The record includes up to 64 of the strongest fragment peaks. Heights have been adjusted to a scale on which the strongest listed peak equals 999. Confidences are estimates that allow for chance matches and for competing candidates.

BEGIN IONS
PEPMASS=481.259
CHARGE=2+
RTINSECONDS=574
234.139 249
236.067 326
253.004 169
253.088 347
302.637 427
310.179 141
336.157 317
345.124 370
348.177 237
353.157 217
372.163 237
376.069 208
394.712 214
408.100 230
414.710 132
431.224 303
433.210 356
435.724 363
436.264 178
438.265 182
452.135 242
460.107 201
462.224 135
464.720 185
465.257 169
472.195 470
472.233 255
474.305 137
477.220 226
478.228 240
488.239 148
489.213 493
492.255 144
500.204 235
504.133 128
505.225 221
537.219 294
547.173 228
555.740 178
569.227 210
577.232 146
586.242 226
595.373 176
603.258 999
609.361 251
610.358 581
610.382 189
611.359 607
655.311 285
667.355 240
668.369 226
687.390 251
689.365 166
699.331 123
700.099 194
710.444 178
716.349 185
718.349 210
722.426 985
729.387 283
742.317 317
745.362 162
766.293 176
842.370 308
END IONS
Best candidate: DHVHNLVK
Confidence: 95%
Bond coverage: 4 of 7 | Cleavage: one end was not made by the enzyme
Labelled peaks: 489.213 b4, 586.242 b5-NH3, 603.258 b5, 610.358 y5, 699.331 b6-NH3, 716.349 b6

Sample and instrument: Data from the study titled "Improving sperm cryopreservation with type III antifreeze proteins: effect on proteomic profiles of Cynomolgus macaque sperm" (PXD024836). The sample: organism: Macaca fascicularis; material: sperm. The enzyme used for digestion was trypsin. Which instrument? timsTOF Pro.